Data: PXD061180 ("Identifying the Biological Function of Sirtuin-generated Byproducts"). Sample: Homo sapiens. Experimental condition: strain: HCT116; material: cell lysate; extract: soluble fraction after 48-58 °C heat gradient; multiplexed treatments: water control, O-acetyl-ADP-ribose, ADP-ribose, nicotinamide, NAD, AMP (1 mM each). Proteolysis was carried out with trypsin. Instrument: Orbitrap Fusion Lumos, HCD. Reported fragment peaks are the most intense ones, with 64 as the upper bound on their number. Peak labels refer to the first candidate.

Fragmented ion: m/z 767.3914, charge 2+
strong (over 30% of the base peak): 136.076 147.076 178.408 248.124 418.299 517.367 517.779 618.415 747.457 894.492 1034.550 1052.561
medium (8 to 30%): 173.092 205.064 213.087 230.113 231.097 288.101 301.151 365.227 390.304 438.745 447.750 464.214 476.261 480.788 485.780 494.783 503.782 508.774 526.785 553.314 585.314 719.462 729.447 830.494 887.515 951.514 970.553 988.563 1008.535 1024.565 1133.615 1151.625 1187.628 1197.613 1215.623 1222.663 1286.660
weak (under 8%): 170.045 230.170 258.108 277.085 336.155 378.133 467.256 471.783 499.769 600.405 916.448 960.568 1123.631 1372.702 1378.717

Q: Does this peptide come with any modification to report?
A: Yes, this peptide carries a TMTpro tag on the N-terminus and oxidation on M5.

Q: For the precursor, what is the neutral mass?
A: The value is 1532.768 Da, the product of (m/z − 1.00728) and 2.

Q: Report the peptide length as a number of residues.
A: Residue count: 11.

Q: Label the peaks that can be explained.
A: {"136.076": "imm Y", "147.076": "y1", "173.092": "internal-AT", "205.064": "internal-M[Oxidation]G", "230.113": "y2-H2O", "231.097": "y2-NH3", "248.124": "y2", "277.085": "internal-EM[Oxidation]", "301.151": "y3-H2O", "336.155": "internal-TYA", "378.133": "internal-TEM[Oxidation]", "390.304": "a1", "418.299": "b1", "464.214": "y4-H2O", "517.367": "b2", "600.405": "b3-H2O", "618.415": "b3", "719.462": "a4", "729.447": "b4-H2O", "747.457": "b4", "830.494": "b5-CH4SO", "887.515": "b6-CH4SO", "894.492": "b5", "951.514": "b6", "988.563": "b7-CH4SO", "1024.565": "a7", "1034.550": "b7-H2O", "1052.561": "b7", "1151.625": "b8-CH4SO", "1187.628": "a8", "1197.613": "b8-H2O", "1215.623": "b8", "1222.663": "b9-CH4SO", "1286.660": "b9"}

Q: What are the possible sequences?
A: [TMTpro]-LVTEM[Oxidation]GTYATQ
P(correct): 99%
Also possible: -

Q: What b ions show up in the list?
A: b1, b2, b3, b4, b5, b6, b7, b8 and b9.

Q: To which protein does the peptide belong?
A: Coatomer subunit beta (COPB1, P53618), residues 514 to 524.

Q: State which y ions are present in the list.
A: y1 and y2.

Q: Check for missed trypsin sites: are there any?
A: Zero.